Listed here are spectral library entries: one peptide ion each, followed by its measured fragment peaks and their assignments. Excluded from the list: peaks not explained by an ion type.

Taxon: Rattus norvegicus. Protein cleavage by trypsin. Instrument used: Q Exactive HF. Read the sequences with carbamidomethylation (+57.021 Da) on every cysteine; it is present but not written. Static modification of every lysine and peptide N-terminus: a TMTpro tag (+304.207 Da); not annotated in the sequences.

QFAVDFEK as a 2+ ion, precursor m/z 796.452
(120.081,6) imm F
(305.214,18) intact tag
(405.278,8) a1
(433.273,35) b1
(451.320,25) y1
(552.346,6) a2
(580.335,17) b2
(580.367,3) y2
(623.384,6) a3
(651.378,33) b3
(722.451,4) a4
(727.431,32) y3
(750.447,24) b4
(842.457,26) y4
(865.473,41) b5
(941.526,15) y5
(1141.584,16) b7
(1159.632,19) y7
(1591.897,100) p
Confidence: very high, 99%